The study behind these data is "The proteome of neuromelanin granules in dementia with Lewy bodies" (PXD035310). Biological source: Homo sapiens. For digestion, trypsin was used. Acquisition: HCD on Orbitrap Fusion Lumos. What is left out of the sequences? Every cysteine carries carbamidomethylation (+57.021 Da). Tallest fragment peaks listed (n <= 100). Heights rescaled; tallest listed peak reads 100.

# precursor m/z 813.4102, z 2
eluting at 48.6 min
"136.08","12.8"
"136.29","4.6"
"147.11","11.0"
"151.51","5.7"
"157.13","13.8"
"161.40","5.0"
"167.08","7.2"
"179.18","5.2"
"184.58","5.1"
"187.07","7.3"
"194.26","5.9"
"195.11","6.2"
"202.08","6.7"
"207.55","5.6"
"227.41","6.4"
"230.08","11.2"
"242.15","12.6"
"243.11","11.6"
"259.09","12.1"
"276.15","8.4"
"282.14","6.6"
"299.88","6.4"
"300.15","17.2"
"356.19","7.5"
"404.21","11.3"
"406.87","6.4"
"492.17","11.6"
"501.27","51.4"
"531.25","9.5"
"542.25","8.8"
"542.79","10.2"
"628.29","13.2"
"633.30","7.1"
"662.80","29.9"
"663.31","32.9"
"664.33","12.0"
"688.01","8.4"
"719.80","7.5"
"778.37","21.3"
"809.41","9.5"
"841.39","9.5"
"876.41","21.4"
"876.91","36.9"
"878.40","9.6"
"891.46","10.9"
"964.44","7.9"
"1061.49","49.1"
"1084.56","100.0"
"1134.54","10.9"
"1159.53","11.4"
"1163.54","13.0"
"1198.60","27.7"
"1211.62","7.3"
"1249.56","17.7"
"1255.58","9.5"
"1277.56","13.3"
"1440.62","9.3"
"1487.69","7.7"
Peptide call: DAIQNPNDIQLQEK, 99%
PTMs: none
Molecular formula: C68H112N20O26
Mass error: +0.1 ppm
Matched intensity: 27%
Bonds covered: 7 of 13
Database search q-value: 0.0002
Protein match: CYFIP-related Rac1 interactor A (CYRIA, Q9H0Q0)
Protein positions: 64-77
Organism: Homo sapiens
Neutral mass: 1624.806 Da
Residues the ladder does not order: D1-A2, P6-L11
Ion assignments: 147.11 = y(1), 187.07 = b(2), 276.15 = y(2), 282.14 = b(3)-18, 300.15 = b(3), 356.19 = internal IQN, 404.21 = y(3), 542.25 = b(5), 542.79 = y(9)^2, 964.44 = b(9)-17, 1084.56 = y(9), 1198.60 = y(10)